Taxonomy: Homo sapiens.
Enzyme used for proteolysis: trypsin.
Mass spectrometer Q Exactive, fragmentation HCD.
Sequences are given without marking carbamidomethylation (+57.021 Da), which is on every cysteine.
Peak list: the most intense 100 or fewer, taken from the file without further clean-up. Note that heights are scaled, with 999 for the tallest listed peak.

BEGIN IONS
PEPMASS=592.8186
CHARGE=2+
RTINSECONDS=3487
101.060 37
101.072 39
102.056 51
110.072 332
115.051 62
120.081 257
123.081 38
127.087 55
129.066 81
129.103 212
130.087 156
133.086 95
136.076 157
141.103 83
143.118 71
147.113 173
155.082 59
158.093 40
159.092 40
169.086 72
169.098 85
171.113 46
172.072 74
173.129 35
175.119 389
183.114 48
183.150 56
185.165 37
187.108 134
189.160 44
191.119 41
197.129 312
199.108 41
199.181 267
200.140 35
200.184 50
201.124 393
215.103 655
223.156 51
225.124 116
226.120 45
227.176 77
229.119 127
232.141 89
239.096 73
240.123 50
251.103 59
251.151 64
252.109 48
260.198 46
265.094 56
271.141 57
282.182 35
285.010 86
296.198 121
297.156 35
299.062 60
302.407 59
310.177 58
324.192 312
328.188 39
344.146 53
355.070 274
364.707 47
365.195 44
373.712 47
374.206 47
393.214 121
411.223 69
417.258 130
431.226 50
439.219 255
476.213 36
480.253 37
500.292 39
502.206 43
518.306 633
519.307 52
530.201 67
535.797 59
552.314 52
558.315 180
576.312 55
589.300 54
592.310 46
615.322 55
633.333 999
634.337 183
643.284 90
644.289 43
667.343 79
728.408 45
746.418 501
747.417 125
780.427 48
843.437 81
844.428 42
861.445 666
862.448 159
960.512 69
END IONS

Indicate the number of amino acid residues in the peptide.
It has 9 residues.

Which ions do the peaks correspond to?
* 633.333 = y4
* 861.445 = y6
* 215.103 = internal-VD
* 518.306 = y3
* 746.418 = y5
* 201.124 = internal-DL-CO
* 175.119 = y1
* 197.129 = a2
* 324.192 = b3
* 439.219 = b4
* 634.337 = y4 isotope
* 862.448 = y6 isotope
* 187.108 = internal-VD-CO
* 417.258 = y2
* 229.119 = internal-DL
* 747.417 = y5 isotope
* 296.198 = a3
* 225.124 = b2
* 843.437 = y6-H2O
* 411.223 = a4
* 960.512 = y7
* 615.322 = y4-H2O
* 344.146 = internal-DLD
* 519.307 = y3 isotope
* 431.226 = y6²⁺
* 373.712 = y5²⁺
* 364.707 = y5-H2O²⁺
* 728.408 = y5-H2O
* 365.195 = y5-NH3²⁺
* 158.093 = y1-NH3
* 328.188 = internal-IVD
* 101.072 = Q immonium
* 500.292 = y3-H2O

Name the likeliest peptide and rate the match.
1. [Gln->pyro-Glu]-QIVDLDTK[GG]R, near certain

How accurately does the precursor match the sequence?
The m/z should be 592.8171 in theory, so the error is +2.5 ppm.